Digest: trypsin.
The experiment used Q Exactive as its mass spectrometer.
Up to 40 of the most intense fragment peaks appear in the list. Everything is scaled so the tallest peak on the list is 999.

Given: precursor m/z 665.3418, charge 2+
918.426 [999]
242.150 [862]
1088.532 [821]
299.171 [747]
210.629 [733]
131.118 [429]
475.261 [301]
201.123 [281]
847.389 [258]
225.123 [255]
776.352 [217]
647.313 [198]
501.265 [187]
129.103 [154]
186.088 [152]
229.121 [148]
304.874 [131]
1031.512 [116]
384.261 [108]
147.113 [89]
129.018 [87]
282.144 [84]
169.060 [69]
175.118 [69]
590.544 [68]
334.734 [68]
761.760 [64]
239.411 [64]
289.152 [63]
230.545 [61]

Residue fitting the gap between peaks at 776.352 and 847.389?
A difference of 71.037 is observed; it matches alanine (A), residue mass 71.037.

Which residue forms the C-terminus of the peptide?
R, that is, arginine.

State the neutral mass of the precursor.
1328.669 Da, calculated as (m/z − 1.00728) × 2.

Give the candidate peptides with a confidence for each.
IQGIAAEGDVGSGR
Match confidence: 0.99
Alternatives: -

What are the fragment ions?
175.12 y1, 186.09 QG internal, 225.12 b2-NH3, 242.15 b2, 282.14 b3-NH3, 299.17 b3, 475.26 y5, 647.31 y7, 776.35 y8, 847.39 y9, 918.43 y10, 1031.51 y11, 1088.53 y12